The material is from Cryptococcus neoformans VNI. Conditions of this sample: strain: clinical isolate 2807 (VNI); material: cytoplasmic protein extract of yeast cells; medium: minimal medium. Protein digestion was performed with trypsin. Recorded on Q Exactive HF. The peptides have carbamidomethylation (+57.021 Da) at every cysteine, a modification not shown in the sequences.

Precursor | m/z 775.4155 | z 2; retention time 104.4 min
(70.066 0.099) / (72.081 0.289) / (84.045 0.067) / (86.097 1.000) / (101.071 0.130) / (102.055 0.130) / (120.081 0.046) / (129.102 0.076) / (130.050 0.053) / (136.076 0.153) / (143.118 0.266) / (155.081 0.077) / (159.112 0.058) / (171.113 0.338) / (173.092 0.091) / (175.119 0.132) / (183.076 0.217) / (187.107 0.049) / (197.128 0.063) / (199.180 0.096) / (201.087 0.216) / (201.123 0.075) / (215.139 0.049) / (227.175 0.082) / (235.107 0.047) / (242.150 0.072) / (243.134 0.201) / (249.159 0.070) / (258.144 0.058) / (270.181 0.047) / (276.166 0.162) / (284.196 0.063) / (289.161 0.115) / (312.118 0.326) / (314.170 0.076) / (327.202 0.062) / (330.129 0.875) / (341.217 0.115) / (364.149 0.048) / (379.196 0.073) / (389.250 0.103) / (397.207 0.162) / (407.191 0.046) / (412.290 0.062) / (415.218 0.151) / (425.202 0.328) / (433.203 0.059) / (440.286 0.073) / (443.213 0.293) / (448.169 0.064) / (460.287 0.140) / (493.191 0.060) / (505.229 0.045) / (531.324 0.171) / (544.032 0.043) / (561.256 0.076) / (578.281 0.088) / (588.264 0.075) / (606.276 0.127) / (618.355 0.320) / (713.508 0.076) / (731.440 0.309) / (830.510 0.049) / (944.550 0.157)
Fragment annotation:
  72.081 V immonium
  84.045 E-H2O immonium
  86.097 L/I immonium
  102.055 a1
  136.076 Y immonium
  173.092 a2
  175.119 y1
  183.076 b2-H2O
  197.128 int. LT-H2O
  201.087 b2
  201.123 int. LS
  215.139 int. LT
  243.134 int. EL
  270.181 int. GVL
  276.166 y2
  312.118 b3-H2O
  314.170 int. AEL
  327.202 int. GGVL
  330.129 b3
  389.250 y3
  415.218 a4
  425.202 b4-H2O
  443.213 b4
  460.287 y4
  531.324 y5
  578.281 a5
  588.264 b5-H2O
  606.276 b5
  618.355 y6
  731.440 y7
  830.510 y8
  944.550 y10
Sequence: EAELYGGVLSAALTR
Confidence in the match: very strong
Modified residues: none
Precursor mass error: +1.1 ppm
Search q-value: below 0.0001
Protein: Cytochrome b-c1 complex subunit 2, mitochondrial (QCR2, J9VPD8)